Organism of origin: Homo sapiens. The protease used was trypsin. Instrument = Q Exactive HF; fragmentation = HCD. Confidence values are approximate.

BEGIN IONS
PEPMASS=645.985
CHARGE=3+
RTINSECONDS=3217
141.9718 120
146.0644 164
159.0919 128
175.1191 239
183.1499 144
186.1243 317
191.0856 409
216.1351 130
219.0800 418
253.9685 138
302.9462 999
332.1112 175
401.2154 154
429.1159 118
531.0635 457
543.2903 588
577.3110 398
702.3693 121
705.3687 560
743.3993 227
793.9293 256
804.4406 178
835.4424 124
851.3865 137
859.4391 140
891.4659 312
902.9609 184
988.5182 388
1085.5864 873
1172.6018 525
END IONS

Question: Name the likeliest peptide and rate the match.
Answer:
1) MSMTGAGKSPPSVQSLAMR	very high

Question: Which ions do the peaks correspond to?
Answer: 175.12 = y1; 186.12 = GK internal; 191.09 = a2; 216.14 = KS internal; 219.08 = b2; 332.11 = b3-H2O; 543.29 = y10++; 577.31 = y5; 705.37 = y6; 743.40 = y15++; 793.93 = y16++; 804.44 = y7; 851.39 = b9; 859.44 = y17++; 891.47 = y8; 902.96 = y18++; 988.52 = y9; 1085.59 = y10; 1172.60 = y11

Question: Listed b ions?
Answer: b2 and b9.

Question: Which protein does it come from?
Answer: Histone-lysine N-methyltransferase EHMT2 (EHMT2, Q96KQ7), residues 132 to 150.

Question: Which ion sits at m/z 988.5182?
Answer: The m/z 988.5182 peak is y9, meaning the last 9 residues (PSVQSLAMR), charge 1+.

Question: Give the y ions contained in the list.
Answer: y1, y5, y6, y7, y8, y9, y10, y11, y15, y16, y17 and y18.